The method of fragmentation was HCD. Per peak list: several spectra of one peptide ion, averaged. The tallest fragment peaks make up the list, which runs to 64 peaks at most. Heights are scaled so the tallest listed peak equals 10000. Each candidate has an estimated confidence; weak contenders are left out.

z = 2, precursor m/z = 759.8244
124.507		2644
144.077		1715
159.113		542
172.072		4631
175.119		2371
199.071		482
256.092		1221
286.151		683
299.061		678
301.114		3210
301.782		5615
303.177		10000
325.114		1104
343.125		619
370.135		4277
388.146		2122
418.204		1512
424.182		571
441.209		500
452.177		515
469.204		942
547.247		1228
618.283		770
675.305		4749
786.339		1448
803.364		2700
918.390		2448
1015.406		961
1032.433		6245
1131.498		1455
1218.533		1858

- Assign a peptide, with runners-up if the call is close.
  [Carbamidomethyl]-GGESVNDQGAEDQR
Confidence in the match: confident

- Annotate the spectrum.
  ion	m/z
a(2)	144.077
b(2)	172.072
y(1)	175.119
y(2)-NH3	286.151
b(3)	301.114
y(2)	303.177
b(4)-H2O	370.135
b(4)	388.146
y(3)	418.204
b(5)-H2O	469.204
y(4)	547.247
y(5)	618.283
y(6)	675.305
y(7)-NH3	786.339
y(7)	803.364
y(8)	918.390
y(9)-NH3	1015.406
y(9)	1032.433
y(10)	1131.498
y(11)	1218.533

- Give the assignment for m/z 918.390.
  It is y(8) at m/z 918.390: the last 8 residues (DQGAEDQR), charge 1+.